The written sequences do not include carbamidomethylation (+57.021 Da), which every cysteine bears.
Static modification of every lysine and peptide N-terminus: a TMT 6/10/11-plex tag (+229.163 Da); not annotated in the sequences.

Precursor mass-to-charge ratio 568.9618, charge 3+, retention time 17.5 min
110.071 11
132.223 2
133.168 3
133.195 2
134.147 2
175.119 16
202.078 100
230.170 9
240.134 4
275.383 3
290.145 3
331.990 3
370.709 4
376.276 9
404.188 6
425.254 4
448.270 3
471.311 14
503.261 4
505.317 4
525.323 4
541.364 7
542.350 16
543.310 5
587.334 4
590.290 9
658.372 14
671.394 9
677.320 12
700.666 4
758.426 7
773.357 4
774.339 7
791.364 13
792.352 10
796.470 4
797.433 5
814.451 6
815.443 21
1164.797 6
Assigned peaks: 175.119 (y1 +R), 290.145 (y2 +D), 404.188 (y3 +N), 503.261 (y4 +V), 590.290 (y5 +S), 677.320 (y6 +S), 791.364 (y7 +N), 471.311 (b2 +IQ), 542.350 (b3 +A), 671.394 (b4 +Q[Deamidated]), 758.426 (b5 +S), 815.443 (b6 +G), 773.357 (y7-H2O), 774.339 (y7-NH3), 525.323 (b3-NH3), 797.433 (b6-H2O), 230.170 (intact tag)
Top candidate: IQAQ[Deamidated]SGVNSSVNDR
Match probability: 99%
Could also be: n/a
Modifications: deamidation on Q4 | Formula: C66[13C]4H118N21[15N]O27 | Bonds covered: 12 of 13 | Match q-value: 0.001 | Neutral mass: 1703.864 Da | Residues the ladder does not order: I1-Q2

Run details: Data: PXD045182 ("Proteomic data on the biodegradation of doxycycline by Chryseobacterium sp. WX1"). Taxon: Chryseobacterium sp. P567. Conditions of this sample: strain: WX1; material: cells; time: 24 h; medium: doxycycline degradation medium. The peptides come from proteins digested with trypsin. Data were collected with HCD fragmentation on Orbitrap Exploris 480.